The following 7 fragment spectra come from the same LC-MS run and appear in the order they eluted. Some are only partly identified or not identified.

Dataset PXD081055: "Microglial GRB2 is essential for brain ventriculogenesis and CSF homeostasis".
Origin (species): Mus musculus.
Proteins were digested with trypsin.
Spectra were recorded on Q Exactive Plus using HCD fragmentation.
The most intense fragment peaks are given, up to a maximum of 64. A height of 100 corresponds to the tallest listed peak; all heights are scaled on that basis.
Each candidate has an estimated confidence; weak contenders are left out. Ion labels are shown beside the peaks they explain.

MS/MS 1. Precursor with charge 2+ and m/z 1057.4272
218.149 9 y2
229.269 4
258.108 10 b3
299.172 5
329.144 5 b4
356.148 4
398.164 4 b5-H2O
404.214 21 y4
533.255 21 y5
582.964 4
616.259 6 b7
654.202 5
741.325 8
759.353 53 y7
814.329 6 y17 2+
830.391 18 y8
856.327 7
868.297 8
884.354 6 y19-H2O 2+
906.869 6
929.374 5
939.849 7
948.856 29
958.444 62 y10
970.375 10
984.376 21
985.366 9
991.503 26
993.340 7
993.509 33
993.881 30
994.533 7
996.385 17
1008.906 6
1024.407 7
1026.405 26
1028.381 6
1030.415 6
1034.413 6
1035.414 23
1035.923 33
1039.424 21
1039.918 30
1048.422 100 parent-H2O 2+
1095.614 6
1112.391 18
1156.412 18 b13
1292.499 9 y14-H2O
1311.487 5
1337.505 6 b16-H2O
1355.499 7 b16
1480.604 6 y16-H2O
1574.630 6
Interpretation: AGEASAESTGAADGAAPEEGEAK plus a calcium ion in place of two protons (+37.947 Da), site not determined
P(correct): 0.40
Not ruled out: anything else, probability 0.60

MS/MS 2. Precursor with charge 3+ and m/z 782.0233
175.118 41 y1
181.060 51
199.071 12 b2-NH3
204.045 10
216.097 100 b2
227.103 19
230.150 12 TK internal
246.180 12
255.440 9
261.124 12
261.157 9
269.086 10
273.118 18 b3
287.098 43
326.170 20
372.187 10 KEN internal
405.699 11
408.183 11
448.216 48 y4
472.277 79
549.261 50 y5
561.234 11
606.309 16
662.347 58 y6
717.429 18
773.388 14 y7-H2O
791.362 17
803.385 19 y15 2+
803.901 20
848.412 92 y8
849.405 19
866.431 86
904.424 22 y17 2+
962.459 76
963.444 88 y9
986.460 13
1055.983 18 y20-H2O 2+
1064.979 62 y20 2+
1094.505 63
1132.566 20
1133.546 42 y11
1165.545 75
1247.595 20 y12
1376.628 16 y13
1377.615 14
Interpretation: SQGTYSDTKENGIN(+0.98)GELTSADR
P(correct): 0.50
Not ruled out: SQGTYSDTKEN(+0.98)GINGELTSADR, probability 0.45
Protein: Microtubule-associated protein 2 (Map2, P20357)

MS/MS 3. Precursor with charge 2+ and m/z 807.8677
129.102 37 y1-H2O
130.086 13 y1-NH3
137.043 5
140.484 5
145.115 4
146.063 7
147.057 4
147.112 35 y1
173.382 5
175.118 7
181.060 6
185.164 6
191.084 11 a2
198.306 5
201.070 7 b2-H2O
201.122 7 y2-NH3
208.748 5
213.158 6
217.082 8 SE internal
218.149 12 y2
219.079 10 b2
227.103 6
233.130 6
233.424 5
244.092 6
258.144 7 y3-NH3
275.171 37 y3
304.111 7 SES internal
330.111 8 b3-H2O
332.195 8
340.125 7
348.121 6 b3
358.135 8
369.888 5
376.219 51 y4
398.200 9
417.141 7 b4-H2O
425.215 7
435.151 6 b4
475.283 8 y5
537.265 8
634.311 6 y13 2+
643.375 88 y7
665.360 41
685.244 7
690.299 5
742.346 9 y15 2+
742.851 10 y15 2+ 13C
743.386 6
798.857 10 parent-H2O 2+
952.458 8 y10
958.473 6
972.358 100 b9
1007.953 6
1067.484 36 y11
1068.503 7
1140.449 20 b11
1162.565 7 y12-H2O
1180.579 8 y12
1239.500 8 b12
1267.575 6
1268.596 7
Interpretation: MSESLDTADPAVTGAK and a sodium ion in place of a proton (+21.982 Da), position not fixed by the fragments
P(correct): 0.90
Protein: Ras-related protein Rab-3A (Rab3a, P63011)

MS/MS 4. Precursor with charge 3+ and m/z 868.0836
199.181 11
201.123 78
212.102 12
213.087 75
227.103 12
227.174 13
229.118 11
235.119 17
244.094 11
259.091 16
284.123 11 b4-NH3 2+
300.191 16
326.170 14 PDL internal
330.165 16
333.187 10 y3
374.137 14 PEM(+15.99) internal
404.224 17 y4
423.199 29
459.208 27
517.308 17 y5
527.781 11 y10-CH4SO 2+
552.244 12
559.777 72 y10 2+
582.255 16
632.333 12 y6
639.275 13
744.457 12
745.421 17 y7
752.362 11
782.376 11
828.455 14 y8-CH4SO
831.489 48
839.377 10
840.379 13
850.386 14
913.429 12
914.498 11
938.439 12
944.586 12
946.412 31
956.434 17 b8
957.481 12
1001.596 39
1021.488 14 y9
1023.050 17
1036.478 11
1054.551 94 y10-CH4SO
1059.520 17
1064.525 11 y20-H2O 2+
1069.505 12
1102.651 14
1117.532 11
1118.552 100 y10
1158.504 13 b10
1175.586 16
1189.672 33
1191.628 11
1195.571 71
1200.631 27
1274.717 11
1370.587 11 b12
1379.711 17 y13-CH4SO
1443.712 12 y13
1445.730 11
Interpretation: EYYKN(+0.98)GTVMAPDLPEM(+15.99)LDLAGTR via the M+1 peak
P(correct): 0.90
Bonds covered: 10 of 22; Protein: Microtubule-associated protein 2 (Map2, P20357)

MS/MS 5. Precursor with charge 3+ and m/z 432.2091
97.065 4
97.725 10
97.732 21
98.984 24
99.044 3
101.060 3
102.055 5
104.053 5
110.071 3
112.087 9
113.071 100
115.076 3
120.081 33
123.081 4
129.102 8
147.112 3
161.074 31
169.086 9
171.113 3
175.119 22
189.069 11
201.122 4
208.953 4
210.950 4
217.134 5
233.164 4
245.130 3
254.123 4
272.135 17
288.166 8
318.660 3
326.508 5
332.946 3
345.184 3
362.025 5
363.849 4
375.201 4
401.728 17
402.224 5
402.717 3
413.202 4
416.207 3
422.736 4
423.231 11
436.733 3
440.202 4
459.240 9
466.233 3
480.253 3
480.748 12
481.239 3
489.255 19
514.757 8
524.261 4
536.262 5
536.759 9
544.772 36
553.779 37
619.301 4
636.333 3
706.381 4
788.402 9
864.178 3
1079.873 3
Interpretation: no peptide assigned

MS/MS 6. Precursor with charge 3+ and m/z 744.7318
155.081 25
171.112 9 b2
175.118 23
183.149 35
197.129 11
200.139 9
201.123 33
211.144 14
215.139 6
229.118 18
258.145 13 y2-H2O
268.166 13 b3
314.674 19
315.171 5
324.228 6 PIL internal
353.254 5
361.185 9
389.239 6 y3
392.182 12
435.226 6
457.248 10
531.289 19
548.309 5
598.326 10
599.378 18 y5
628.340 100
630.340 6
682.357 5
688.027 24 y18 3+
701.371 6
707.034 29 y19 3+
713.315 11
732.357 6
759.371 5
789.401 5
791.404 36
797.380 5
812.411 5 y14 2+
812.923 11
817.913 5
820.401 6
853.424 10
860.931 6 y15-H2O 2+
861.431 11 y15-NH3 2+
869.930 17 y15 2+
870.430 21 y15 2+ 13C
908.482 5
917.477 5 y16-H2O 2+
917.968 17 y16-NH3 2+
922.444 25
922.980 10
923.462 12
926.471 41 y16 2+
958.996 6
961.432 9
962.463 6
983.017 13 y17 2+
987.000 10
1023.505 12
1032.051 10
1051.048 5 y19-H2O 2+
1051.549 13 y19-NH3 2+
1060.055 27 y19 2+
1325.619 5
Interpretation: IGPILDNSTLQSEVKPILEK with a calcium ion in place of two protons (+37.947 Da) (unlocalised)
P(correct): 0.40
Not ruled out: anything else, probability 0.60

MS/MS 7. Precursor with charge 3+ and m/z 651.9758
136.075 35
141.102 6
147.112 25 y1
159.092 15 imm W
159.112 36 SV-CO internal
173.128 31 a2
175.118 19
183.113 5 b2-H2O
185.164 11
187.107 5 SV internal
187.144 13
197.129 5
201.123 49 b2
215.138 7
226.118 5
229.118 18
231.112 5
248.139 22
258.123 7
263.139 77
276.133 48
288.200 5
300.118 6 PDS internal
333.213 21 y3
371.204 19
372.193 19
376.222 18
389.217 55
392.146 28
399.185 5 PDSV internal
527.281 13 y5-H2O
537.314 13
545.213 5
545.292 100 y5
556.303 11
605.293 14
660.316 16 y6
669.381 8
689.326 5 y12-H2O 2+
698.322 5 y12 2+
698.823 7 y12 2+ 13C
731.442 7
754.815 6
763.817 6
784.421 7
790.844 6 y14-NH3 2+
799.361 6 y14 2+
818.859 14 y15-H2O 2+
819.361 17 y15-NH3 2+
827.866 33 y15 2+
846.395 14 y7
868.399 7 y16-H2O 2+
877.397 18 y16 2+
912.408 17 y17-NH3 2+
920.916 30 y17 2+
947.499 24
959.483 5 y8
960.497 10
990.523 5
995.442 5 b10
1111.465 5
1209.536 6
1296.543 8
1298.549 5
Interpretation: ISVGSDADLVIWDPDSVK + a calcium ion in place of two protons (+37.947 Da) (site open)
P(correct): 0.90
Protein: Dihydropyrimidinase-related protein 2 (Dpysl2, O08553)